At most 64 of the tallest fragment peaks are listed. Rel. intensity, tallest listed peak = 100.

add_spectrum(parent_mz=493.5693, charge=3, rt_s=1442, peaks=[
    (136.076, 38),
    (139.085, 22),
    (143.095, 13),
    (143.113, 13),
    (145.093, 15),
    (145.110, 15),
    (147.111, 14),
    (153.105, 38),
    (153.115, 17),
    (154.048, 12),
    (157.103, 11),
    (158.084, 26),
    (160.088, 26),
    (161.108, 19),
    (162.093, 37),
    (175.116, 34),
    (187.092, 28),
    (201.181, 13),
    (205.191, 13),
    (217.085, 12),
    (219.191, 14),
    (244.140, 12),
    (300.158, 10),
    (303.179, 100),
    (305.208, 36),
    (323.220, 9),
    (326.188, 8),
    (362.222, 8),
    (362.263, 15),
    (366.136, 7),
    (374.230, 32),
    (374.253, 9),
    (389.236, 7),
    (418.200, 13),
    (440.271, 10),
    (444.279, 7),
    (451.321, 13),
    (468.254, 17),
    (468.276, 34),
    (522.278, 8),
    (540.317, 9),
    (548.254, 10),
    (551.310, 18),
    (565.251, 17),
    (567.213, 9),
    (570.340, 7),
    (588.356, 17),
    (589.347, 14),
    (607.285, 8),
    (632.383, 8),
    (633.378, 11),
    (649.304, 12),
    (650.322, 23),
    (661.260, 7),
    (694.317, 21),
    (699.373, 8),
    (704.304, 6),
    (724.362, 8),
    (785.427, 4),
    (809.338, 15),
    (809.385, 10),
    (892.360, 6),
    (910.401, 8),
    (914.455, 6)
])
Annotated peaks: 303.179 [y2]; 136.076 [imm(Y)]; 468.276 [b1]; 175.116 [y1]; 694.317 [y5]; 551.310 [b2-18]; 809.338 [y6]; 418.200 [y3]; 548.254 [y4-17]; 910.401 [y7]; 914.455 [b5]
Candidate: (+304.21)-YTTDEFDQR
How sure: confident, 99%
Mass error: -8.9 ppm; Intensity explained: 28%; Bond coverage: 8 of 8; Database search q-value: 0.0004; Source protein: Neurofibromin 1 (NF1, A0ABI7YV34); Precursor neutral mass: 1477.686 Da; Order not shown by the fragments: none

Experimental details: The sample material stems from Felis catus. Sample details: time: 7 days post-infection. Proteins were cut into peptides with trypsin. Instrument | TripleTOF 5600.